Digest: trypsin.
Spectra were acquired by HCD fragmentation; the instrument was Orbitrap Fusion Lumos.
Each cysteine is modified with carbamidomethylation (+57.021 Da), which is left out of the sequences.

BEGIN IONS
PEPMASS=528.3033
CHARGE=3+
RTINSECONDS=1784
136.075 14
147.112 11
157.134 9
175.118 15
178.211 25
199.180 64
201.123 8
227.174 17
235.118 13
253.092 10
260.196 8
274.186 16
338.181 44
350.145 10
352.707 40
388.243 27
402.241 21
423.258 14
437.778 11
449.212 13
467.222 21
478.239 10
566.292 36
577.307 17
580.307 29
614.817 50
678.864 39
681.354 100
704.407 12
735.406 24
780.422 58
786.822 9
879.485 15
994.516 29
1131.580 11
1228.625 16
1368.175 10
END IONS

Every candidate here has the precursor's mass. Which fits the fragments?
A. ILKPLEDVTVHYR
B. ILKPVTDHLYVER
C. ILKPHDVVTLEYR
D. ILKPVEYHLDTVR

Select C (ILKPHDVVTLEYR). Counting the matched b and y ions gives 9 for A, 8 for B, 18 for C and 9 for D.

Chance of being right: 99%
Ions assigned:
175.118 y1
338.181 y2
467.222 y3
580.307 y4
681.354 y5
780.422 y6
879.485 y7
994.516 y8
1131.580 y9
566.292 y9++
1228.625 y10
614.817 y10++
678.864 y11++
735.406 y12++
227.174 b2
704.407 b6
352.707 b6++
402.241 b7++
449.212 y3-H2O
199.180 a2
201.123 VT internal
235.118 PH internal
253.092 HD internal
350.145 PHD internal
478.239 KPHD internal
136.075 imm. Y